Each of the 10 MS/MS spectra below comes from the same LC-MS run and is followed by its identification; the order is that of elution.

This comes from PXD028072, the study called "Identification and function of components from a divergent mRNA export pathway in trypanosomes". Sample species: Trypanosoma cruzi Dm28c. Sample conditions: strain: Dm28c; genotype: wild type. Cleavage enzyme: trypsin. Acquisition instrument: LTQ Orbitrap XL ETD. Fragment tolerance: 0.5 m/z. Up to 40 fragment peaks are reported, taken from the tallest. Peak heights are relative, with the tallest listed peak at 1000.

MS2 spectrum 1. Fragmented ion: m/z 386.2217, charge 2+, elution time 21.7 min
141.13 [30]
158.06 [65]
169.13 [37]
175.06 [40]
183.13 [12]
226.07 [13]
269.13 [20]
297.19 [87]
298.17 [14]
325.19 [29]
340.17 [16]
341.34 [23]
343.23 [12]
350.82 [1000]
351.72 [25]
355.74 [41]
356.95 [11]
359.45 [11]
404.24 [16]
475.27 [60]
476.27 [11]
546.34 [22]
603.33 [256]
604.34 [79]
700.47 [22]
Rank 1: APGAATGVK
Estimated probability: 99%
Precursor mass error: +0.3 ppm | Cleavages seen: 4 of 8 | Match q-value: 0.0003
Fragment matches:
a2 141.13
b2 169.13
b3 226.07
a4 269.13
b4 297.19
y8^2+ 350.82
y5 475.27
y5 iso1 476.27
y6 546.34
y7 603.33
y7 iso1 604.34
y8 700.47

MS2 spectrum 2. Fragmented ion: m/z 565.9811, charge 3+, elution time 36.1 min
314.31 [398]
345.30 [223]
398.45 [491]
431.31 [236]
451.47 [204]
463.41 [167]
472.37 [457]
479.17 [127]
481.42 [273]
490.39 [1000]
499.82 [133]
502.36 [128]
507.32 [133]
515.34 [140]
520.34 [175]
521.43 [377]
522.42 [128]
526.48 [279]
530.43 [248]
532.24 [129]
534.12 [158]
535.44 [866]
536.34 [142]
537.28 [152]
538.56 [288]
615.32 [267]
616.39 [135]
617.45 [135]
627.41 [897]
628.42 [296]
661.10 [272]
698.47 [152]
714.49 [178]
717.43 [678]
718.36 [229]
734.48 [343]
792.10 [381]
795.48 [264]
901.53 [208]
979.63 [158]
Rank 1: VAAHQPLPSPAPVAAGGR
Estimated probability: 90%
Precursor mass error: -0.1 ppm | Cleavages seen: 7 of 17 | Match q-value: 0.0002
Fragment matches:
y7^2+ 314.31
y9^2+ 398.45
y5 431.31
b9^2+ 451.47
y11-H2O^2+ 481.42
y11^2+ 490.39
b10^2+ 499.82
b5 507.32
b11-H2O^2+ 526.48
y6 530.43
b11^2+ 535.44
y7 627.41
y7 iso1 628.42
y8 698.47
b7 717.43
b7 iso1 718.36
y9 795.48
b9 901.53
y11 979.63

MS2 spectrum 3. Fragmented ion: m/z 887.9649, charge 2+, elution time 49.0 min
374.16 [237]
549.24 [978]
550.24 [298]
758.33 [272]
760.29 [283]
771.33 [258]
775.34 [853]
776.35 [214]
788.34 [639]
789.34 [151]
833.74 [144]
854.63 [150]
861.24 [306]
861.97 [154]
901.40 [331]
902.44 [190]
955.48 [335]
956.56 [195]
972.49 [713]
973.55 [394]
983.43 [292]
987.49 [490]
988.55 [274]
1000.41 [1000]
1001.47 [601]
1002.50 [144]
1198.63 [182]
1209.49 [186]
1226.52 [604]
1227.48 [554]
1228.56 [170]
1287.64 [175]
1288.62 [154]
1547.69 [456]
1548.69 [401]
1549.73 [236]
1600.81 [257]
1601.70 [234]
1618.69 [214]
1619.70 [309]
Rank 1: RAPYGGGELVPEFVQR
Estimated probability: 99%
Precursor mass error: -0.5 ppm | Cleavages seen: 8 of 15 | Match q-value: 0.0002
Fragment matches:
y4 549.24
y4 iso1 550.24
y6-NH3 758.33
a8 760.29
b8-NH3 771.33
y6 775.34
y6 iso1 776.35
b8 788.34
b8 iso1 789.34
b9 901.40
b9 iso1 902.44
b10-NH3 983.43
y8 987.49
y8 iso1 988.55
b10 1000.41
b10 iso1 1001.47
b12-NH3 1209.49
b12 1226.52
b12 iso1 1227.48
y12 1287.64
y12 iso1 1288.62
y14 1547.69
y14 iso1 1548.69
b15 1600.81
y15 1618.69

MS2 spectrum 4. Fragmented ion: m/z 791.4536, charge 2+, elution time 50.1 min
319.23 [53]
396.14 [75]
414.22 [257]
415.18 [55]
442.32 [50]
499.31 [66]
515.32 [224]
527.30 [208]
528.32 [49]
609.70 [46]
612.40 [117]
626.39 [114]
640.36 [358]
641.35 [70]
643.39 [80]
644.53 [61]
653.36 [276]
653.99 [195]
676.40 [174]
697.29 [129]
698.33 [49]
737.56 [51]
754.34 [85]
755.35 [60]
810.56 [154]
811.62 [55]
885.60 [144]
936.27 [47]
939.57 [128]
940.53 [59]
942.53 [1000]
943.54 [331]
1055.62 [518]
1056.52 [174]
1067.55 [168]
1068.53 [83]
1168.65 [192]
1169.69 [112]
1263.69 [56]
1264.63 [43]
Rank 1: LYHLLGLEQPVTAK
Estimated probability: 99%
Precursor mass error: +0.0 ppm | Cleavages seen: 9 of 13 | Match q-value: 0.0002
Fragment matches:
y3 319.23
b3-H2O 396.14
b3 414.22
b3 iso1 415.18
a4 499.31
y5 515.32
b4 527.30
a5 612.40
y6-NH3 626.39
b5 640.36
b5 iso1 641.35
y6 643.39
y12^2+ 653.36
b6 697.29
b6 iso1 698.33
y7-H2O 754.34
b7 810.56
b7 iso1 811.62
y8 885.60
b8 939.57
b8 iso1 940.53
y9 942.53
y9 iso1 943.54
y10 1055.62
y10 iso1 1056.52
b9 1067.55
b9 iso1 1068.53
y11 1168.65
y11 iso1 1169.69
b11 1263.69
b11 iso1 1264.63

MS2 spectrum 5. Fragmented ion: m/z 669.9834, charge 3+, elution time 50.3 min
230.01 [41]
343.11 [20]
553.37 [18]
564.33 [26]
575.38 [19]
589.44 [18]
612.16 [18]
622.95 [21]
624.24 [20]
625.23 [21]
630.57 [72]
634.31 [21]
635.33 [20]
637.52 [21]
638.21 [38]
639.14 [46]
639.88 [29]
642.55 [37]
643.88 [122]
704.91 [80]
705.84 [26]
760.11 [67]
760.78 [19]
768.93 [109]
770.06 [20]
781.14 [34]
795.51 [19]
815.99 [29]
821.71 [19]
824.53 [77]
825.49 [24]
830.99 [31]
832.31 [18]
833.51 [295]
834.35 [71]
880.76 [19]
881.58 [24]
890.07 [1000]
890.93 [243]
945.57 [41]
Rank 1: TQLEQMEEQMEEIKNK
Estimated probability: 90%
Precursor mass error: -0.3 ppm | Cleavages seen: 4 of 15 | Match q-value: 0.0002
Fragment matches:
b2 230.01
b3 343.11
y11^2+ 704.91
y12^2+ 768.93
y13^2+ 833.51
y14^2+ 890.07

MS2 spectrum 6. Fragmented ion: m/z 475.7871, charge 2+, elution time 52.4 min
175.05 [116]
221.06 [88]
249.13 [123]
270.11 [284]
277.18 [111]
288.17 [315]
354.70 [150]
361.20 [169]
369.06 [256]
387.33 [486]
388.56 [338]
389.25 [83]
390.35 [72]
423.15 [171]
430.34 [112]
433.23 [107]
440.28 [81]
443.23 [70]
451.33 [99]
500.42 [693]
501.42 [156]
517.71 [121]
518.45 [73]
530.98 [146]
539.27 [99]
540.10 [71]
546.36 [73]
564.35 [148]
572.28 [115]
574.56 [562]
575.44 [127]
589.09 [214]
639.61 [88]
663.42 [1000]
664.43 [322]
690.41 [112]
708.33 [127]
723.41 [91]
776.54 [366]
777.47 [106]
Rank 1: SSLYLVLR
Estimated probability: 99%
Precursor mass error: -0.0 ppm | Cleavages seen: 4 of 7 | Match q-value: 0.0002
Fragment matches:
b2 or y1 175.05
b3-H2O 270.11
b3 or y2 288.17
y3 387.33
b4-H2O 433.23
b4 451.33
y4 500.42
y4 iso1 501.42
b5-H2O 546.36
b5 564.35
y5 663.42
y5 iso1 664.43
y6 776.54
y6 iso1 777.47

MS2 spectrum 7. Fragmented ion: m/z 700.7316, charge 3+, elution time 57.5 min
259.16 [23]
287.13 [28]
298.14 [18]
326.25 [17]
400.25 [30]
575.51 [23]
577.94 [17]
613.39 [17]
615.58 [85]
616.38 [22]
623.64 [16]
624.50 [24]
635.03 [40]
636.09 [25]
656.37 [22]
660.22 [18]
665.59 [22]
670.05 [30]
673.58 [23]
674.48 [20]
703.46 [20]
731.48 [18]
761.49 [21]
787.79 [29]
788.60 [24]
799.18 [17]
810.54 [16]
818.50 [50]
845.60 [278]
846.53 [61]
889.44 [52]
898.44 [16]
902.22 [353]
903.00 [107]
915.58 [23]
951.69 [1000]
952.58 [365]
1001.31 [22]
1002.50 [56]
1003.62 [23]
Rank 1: VVVIDDIVTTGGTKLEAIEK
Estimated probability: 90%
Precursor mass error: +0.2 ppm | Cleavages seen: 6 of 19 | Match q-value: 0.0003
Fragment matches:
y2-NH3 259.16
y12-H2O^2+ 615.58
y12^2+ 624.50
y15^2+ 787.79
y16^2+ 845.60
y17^2+ 902.22
y18^2+ 951.69
y19^2+ 1001.31

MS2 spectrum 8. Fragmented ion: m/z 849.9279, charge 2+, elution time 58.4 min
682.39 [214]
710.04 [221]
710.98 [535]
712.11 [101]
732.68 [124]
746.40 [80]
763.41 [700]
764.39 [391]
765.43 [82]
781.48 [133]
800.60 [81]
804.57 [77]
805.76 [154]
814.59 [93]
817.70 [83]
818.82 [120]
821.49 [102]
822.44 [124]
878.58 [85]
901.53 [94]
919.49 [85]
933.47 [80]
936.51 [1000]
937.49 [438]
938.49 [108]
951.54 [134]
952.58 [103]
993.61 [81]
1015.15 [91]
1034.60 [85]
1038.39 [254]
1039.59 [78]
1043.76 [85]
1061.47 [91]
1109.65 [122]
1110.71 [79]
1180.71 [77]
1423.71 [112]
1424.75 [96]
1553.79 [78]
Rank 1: AYFGLLRDPFNEEK
Estimated probability: 99%
Precursor mass error: -0.0 ppm | Cleavages seen: 6 of 13 | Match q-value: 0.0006
Fragment matches:
y6-NH3 746.40
y6 763.41
y6 iso1 764.39
b7-NH3 804.57
y13^2+ 814.59
b7 821.49
y7 878.58
b8-NH3 919.49
b8 936.51
b8 iso1 937.49
y8 1034.60
b10 1180.71
b12 1423.71
b12 iso1 1424.75

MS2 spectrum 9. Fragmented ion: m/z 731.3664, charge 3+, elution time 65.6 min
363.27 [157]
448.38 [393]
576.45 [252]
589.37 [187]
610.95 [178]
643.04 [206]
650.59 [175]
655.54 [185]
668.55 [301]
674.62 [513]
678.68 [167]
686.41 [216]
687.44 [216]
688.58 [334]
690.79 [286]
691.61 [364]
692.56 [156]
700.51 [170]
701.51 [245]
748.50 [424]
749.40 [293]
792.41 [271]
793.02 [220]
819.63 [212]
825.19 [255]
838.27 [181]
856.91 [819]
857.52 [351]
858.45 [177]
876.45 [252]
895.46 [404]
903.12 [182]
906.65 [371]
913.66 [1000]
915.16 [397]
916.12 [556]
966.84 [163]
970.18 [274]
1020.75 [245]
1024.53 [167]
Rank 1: SSTSPPFGTLLDIGAGDGGVTSR
Estimated probability: 90%
Precursor mass error: +0.8 ppm | Cleavages seen: 5 of 22 | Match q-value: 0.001
Fragment matches:
y3 or b4 363.27
y6 576.45
b14-H2O^2+ 678.68
b7-H2O 686.41
y7 691.61
y7 iso1 692.56
y8 748.50
y9 819.63
y10 876.45
b20-H2O^2+ or y19-H2O^2+ 906.65

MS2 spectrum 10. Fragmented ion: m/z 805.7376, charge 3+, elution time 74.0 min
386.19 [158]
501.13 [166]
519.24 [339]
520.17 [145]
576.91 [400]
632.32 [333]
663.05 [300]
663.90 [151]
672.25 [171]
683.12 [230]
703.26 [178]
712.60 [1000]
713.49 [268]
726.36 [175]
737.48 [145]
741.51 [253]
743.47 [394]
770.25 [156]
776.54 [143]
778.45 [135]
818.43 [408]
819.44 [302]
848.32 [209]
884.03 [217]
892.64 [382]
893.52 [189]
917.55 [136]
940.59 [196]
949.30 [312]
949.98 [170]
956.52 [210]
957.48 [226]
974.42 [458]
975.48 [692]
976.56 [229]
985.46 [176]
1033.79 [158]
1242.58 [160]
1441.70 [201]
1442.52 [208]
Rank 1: VAC(cam)EENPLASVATVGVWLDAGTR
Estimated probability: 90%
Precursor mass error: +0.4 ppm | Cleavages seen: 6 of 22 | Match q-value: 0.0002
Fragment matches:
y4-H2O 386.19
y5-H2O 501.13
y5 519.24
y5 iso1 520.17
b11-H2O^2+ 576.91
y6 632.32
b13-H2O^2+ 663.05
b6 703.26
b14-H2O^2+ 712.60
y7 818.43
b17^2+ 892.64
y8 917.55
b18^2+ 949.30
y9-H2O 956.52
y9-NH3 957.48
y9 974.42
b14 1441.70
b14 iso1 1442.52